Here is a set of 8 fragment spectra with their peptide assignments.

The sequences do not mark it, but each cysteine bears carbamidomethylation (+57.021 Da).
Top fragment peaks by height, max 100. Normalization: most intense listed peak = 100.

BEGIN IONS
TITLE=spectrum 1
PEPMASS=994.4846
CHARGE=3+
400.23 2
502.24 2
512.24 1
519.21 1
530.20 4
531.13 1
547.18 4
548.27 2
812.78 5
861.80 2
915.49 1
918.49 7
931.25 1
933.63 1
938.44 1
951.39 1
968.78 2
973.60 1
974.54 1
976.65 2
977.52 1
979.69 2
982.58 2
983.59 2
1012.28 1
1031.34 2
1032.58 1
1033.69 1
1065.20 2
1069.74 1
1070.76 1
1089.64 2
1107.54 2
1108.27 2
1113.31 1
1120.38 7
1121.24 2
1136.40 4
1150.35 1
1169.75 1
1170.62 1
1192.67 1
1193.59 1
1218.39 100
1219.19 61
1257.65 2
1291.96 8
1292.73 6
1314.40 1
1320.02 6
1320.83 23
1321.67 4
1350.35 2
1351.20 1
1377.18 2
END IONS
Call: DNLGFPVTDWLYSTFNYSHPPLLER
Match confidence: fairly confident
Formula: C140H197N33O40
Fragment annotation:
| m/z | ion |
|---|---|
| 1218.39 | y20(2+) |
| 1291.96 | y21(2+) |
| 1320.02 | y22(2+) |
| 812.78 | y20(3+) |
| 547.18 | b5 |
| 548.27 | b5 M+1 |

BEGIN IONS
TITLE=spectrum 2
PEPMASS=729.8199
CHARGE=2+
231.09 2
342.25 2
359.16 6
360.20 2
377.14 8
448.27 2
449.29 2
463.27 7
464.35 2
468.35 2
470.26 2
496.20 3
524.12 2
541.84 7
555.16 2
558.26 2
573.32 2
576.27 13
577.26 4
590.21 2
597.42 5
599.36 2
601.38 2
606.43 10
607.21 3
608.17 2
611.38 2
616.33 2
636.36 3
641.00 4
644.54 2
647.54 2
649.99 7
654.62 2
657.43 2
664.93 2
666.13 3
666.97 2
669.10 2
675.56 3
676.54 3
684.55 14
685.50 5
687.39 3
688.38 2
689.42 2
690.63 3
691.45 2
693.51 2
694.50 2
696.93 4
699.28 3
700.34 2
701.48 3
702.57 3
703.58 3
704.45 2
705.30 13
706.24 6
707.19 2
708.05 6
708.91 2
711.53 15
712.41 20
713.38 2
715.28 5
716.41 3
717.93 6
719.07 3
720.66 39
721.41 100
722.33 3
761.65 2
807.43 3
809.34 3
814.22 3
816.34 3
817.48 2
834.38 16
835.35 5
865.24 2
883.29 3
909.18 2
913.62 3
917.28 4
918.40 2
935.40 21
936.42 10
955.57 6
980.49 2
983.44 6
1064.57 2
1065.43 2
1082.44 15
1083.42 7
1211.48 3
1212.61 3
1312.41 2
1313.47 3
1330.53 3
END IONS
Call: CSEFTEEICRK
Match confidence: confident
Formula: C59H95N17O22S2
Fragment annotation:
| m/z | ion |
|---|---|
| 720.66 | p-H2O(2+) |
| 935.40 | y7 |
| 834.38 | y6 |
| 1082.44 | y8 |
| 705.30 | y5 |
| 576.27 | y4 |
| 936.42 | y7 M+1 |
| 606.43 | y9(2+) |
| 377.14 | b3 |
| 1083.42 | y8 M+1 |
| 463.27 | y3 |
| 706.24 | y5 M+1 |
| 359.16 | b3-H2O |
| 835.35 | y6 M+1 |
| 577.26 | y4 M+1 |
| 883.29 | b7 |
| 1211.48 | y9 |
| 687.39 | y5-H2O |
| 1212.61 | y9 M+1 |
| 816.34 | y6-H2O |
| 496.20 | a4 |
| 524.12 | b4 |
| 1065.43 | y8-NH3 |
| 865.24 | b7-H2O |
| 464.35 | y3 M+1 |

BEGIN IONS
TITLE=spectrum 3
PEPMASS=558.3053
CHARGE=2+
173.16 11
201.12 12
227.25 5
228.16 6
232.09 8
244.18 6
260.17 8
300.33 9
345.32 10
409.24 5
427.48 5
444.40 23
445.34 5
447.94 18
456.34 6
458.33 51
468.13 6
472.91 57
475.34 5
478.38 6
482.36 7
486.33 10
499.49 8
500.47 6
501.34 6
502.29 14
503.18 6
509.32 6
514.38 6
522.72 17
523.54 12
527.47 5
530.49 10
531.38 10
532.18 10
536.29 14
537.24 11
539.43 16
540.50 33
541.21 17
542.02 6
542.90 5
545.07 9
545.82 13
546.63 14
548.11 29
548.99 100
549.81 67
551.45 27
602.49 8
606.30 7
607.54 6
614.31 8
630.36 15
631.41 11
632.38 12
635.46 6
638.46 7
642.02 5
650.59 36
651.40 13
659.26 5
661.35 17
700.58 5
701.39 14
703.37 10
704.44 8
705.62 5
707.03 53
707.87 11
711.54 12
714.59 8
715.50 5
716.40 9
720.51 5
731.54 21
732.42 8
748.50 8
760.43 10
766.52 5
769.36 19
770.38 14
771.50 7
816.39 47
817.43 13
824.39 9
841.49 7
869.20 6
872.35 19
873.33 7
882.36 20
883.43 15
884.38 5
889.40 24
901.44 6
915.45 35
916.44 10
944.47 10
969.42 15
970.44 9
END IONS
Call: SLVDAQNLQK
Match confidence: confident
Formula: C47H82N14O17
Fragment annotation:
| m/z | ion |
|---|---|
| 548.99 | p-H2O(2+) |
| 458.33 | y8(2+) |
| 816.39 | y7 |
| 915.45 | y8 |
| 969.42 | b9 |
| 630.36 | y5 |
| 502.29 | y4 |
| 701.39 | y6 |
| 817.43 | y7 M+1 |
| 201.12 | b2 |
| 173.16 | a2 |
| 916.44 | y8 M+1 |
| 486.33 | b5 |
| 300.33 | b3 |
| 970.44 | b9 M+1 |
| 824.39 | b8-NH3 |
| 614.31 | b6 |
| 841.49 | b8 |
| 468.13 | b5-H2O |
| 503.18 | y4 M+1 |

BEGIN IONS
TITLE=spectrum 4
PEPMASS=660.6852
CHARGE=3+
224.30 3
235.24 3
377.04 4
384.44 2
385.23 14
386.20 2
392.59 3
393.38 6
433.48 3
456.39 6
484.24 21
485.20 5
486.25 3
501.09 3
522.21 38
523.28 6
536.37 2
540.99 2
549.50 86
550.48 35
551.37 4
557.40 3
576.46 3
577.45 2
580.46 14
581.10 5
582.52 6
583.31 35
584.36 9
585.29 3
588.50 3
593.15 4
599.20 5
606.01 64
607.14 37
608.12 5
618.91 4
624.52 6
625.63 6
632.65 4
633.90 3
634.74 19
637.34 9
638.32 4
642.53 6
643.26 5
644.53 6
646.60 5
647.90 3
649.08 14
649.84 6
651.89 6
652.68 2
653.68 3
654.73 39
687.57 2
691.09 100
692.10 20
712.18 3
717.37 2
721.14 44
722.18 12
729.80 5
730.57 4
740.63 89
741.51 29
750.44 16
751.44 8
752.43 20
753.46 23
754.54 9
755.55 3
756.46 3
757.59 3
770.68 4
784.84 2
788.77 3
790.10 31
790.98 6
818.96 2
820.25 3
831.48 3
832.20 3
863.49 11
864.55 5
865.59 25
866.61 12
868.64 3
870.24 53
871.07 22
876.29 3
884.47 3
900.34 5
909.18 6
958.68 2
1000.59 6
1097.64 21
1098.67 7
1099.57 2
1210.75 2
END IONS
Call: QLCVVAVLPHILDCQSK
Match confidence: confident
Formula: C86H146N24O25S2
Fragment annotation:
| m/z | ion |
|---|---|
| 691.09 | y12(2+) |
| 740.63 | y13(2+) |
| 549.50 | y9(2+) |
| 606.01 | y10(2+) |
| 870.24 | y15(2+) |
| 721.14 | b13-H2O(2+) |
| 654.73 | p-H2O(3+) |
| 522.21 | y4 |
| 790.10 | y14(2+) |
| 753.46 | b7-NH3 |
| 484.24 | b4-NH3 |
| 1097.64 | y9 |
| 752.43 | b7-H2O |
| 750.44 | y6 |
| 580.46 | y15(3+) |
| 385.23 | b3-NH3 |
| 863.49 | y7 |
| 754.54 | b7-NH3 M+1 |
| 637.34 | y5 |
| 751.44 | y6 M+1 |
| 1098.67 | y9 M+1 |
| 523.28 | y4 M+1 |
| 1000.59 | y8 |
| 864.55 | y7 M+1 |
| 485.20 | b4-NH3 M+1 |
| 638.32 | y5 M+1 |
| 386.20 | b3-NH3 M+1 |
| 1210.75 | y10 |

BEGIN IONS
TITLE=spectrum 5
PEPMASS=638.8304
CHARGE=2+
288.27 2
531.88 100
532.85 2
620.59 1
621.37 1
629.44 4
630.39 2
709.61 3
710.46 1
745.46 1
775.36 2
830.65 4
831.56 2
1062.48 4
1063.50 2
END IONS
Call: TLPGYENVDLR
Match confidence: fairly confident
Formula: C56H89N15O19
Fragment annotation:
| m/z | ion |
|---|---|
| 531.88 | y9(2+) |
| 1062.48 | y9 |
| 775.36 | b7 |
| 288.27 | y2 |
| 1063.50 | y9 M+1 |

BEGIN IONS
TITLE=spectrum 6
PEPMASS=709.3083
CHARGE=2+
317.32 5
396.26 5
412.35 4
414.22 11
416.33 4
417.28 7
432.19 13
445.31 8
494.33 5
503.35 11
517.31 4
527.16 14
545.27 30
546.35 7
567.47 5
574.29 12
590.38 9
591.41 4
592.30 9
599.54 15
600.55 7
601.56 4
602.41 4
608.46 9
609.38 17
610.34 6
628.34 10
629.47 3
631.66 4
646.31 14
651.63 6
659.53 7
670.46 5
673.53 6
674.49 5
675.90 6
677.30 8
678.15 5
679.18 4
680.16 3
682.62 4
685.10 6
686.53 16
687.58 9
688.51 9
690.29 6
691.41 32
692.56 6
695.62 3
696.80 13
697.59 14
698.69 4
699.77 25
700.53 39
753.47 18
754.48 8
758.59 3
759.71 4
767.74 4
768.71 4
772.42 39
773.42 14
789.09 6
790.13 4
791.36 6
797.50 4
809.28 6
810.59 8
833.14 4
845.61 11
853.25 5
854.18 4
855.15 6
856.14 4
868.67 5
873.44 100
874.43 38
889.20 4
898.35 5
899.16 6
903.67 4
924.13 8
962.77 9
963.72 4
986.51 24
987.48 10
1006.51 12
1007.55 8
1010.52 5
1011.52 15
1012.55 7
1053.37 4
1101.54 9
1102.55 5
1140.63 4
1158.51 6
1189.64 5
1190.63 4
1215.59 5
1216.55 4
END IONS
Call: DSGGDITYDEFAK
Match confidence: confident
Formula: C61H88N14O25
Fragment annotation:
| m/z | ion |
|---|---|
| 873.44 | y7 |
| 700.53 | p-H2O(2+) |
| 772.42 | y6 |
| 874.43 | y7 M+1 |
| 545.27 | b6 |
| 986.51 | y8 |
| 609.38 | y5 |
| 527.16 | b6-H2O |
| 773.42 | y6 M+1 |
| 646.31 | b7 |
| 432.19 | b5 |
| 414.22 | b5-H2O |
| 987.48 | y8 M+1 |
| 628.34 | b7-H2O |
| 608.46 | y11(2+) |
| 1101.54 | y9 |
| 592.30 | y5-NH3 |
| 546.35 | b6 M+1 |
| 791.36 | b8-H2O |
| 1158.51 | y10 |
| 809.28 | b8 |
| 610.34 | y5 M+1 |
| 1215.59 | y11 |
| 494.33 | y4 |
| 1102.55 | y9 M+1 |
| 1216.55 | y11 M+1 |
| 517.31 | a6 |
| 1140.63 | y10-H2O |
| 1053.37 | b10 |
| 629.47 | b7-H2O M+1 |

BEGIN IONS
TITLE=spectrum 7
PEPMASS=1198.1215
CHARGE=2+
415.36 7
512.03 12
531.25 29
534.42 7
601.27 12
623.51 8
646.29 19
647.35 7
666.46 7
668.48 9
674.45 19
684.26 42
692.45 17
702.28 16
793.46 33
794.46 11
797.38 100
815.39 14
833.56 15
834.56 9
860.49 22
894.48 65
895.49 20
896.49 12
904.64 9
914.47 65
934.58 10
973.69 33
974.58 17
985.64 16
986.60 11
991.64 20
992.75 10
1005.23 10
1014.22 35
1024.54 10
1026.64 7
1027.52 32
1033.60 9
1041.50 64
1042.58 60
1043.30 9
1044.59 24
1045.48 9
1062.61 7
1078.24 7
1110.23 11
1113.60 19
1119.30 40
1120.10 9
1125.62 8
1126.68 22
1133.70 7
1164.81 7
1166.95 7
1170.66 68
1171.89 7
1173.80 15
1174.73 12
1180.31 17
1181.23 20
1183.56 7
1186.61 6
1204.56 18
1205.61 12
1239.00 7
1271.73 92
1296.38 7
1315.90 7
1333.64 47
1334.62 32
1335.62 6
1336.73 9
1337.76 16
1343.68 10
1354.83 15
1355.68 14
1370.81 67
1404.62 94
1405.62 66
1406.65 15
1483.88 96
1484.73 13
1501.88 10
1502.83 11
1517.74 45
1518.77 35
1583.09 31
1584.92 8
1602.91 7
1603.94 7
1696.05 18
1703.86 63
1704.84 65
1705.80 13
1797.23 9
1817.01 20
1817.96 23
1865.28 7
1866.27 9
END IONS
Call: GTPLPIIWIAEYFTFDGEGIR
Match confidence: confident
Formula: C115H167N25O31
Fragment annotation:
| m/z | ion |
|---|---|
| 1483.88 | b13-H2O |
| 1404.62 | y12 |
| 1405.62 | y12 M+1 |
| 1704.84 | y14 M+1 |
| 894.48 | y8 |
| 1041.50 | y9 |
| 1703.86 | y14 |
| 1333.64 | y11 |
| 1517.74 | y13 |
| 1119.30 | y19(2+) |
| 1014.22 | y17(2+) |
| 1518.77 | y13 M+1 |
| 793.46 | y7 |
| 973.69 | b9-H2O |
| 1334.62 | y11 M+1 |
| 531.25 | y5 |
| 1044.59 | b10-H2O |
| 1817.96 | y15 M+1 |
| 860.49 | b8-H2O |
| 991.64 | b9 |
| 1817.01 | y15 |
| 895.49 | y8 M+1 |
| 646.29 | y6 |
| 674.45 | b7-H2O |
| 1204.56 | y10 |
| 974.58 | b9-H2O M+1 |
| 692.45 | b7 |
| 1354.83 | b12 |
| 1355.68 | b12 M+1 |
| 1484.73 | b13-H2O M+1 |
| 1205.61 | y10 M+1 |
| 1502.83 | b13 M+1 |
| 1110.23 | y19-H2O(2+) |
| 794.46 | y7 M+1 |
| 1024.54 | y9-NH3 |
| 1501.88 | b13 |
| 1005.23 | y17-H2O(2+) |
| 992.75 | b9 M+1 |
| 1045.48 | b10-H2O M+1 |
| 1336.73 | b12-H2O |
| 1584.92 | b14-H2O |
| 1062.61 | b10 |
| 1602.91 | b14 |
| 647.35 | y6 M+1 |
| 1603.94 | b14 M+1 |
| 1186.61 | y10-H2O |

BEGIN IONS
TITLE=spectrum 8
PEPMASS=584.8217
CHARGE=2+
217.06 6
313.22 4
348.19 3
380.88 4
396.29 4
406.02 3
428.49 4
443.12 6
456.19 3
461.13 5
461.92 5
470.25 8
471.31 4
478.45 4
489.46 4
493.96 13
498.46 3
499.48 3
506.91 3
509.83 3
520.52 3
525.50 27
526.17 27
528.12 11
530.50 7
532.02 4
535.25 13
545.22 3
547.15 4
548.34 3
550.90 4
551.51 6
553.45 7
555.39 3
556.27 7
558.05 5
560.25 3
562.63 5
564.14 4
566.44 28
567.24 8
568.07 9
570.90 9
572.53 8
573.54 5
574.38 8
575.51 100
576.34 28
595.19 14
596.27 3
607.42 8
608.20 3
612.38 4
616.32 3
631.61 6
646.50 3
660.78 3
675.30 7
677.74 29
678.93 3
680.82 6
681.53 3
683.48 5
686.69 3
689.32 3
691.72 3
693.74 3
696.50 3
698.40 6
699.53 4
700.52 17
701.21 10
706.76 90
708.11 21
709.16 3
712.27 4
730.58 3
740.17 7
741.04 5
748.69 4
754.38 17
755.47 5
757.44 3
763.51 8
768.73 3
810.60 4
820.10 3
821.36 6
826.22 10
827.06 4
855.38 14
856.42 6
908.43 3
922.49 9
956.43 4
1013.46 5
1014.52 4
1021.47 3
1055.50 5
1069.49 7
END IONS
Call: M[Oxidation]VTIVDPHLK
Match confidence: fairly confident
Formula: C52H89N13O15S
Fragment annotation:
| m/z | ion |
|---|---|
| 575.51 | p-H2O(2+) |
| 708.11 | y6 |
| 493.96 | y4 |
| 922.49 | y8 |
| 821.36 | y7 |
| 461.13 | b4 |
| 709.16 | y6 M+1 |
| 1021.47 | y9 |

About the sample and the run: Derived from Magallana gigas. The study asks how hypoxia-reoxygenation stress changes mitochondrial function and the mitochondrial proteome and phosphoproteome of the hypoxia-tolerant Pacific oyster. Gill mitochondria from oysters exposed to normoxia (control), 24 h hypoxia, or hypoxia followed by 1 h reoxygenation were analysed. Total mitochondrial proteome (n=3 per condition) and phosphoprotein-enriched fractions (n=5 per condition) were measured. The protease used was trypsin. Fragment m/z values are accurate only to about 0.5.